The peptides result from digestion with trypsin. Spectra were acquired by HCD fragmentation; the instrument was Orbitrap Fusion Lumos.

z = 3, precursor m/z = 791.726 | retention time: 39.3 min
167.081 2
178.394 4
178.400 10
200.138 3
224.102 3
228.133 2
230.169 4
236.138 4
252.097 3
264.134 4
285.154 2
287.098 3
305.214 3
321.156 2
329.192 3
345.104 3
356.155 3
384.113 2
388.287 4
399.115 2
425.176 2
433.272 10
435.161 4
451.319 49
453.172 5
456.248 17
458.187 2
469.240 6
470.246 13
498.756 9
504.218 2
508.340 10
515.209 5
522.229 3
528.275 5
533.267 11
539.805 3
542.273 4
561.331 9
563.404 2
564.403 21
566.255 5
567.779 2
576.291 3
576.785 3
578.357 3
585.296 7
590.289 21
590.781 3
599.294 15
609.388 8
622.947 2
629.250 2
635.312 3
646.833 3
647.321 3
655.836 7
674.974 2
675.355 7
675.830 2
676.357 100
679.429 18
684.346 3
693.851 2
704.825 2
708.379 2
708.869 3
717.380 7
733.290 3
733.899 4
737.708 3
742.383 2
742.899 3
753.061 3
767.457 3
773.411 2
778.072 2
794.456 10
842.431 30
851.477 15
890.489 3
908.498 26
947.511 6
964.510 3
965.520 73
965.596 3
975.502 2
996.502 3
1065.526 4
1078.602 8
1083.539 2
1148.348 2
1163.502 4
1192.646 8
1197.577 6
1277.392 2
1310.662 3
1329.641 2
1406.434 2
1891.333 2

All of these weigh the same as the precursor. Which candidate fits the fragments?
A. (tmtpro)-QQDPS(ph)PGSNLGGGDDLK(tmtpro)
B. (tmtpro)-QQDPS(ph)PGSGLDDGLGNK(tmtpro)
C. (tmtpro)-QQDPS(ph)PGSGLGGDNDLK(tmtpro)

Chosen: A ((tmtpro)-QQDPS(ph)PGSNLGGGDDLK(tmtpro)). b and y ions that find a matching peak: 15 for A, 7 for B and 11 for C.

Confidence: confident, 99%
Ion assignments: y1 at 451.32, y2 at 564.40, y3 at 679.43, y4 at 794.46, y5 at 851.48, y6 at 908.50, y7 at 965.52, y8 at 1078.60, y8^2 at 539.81, y9 at 1192.65, y12^2 at 717.38, b1 at 433.27, b2 at 561.33, b3 at 676.36, b4 at 773.41, y6-H2O at 890.49, y7-H2O at 947.51, y12-H2O^2 at 708.38, y12-NH3^2 at 708.87, b5-H3PO4 at 842.43, b7-H3PO4 at 996.50, b8-H3PO4 at 1083.54, b8-H2O at 1163.50, b9-H3PO4 at 1197.58, b10-H3PO4 at 1310.66, NL-CO internal at 200.14, NL internal at 228.13, NLG internal at 285.15, GGGD internal at 287.10, GGDD internal at 345.10, PGSN internal at 356.16, PGSNL internal at 469.24, cleaved tag at 305.21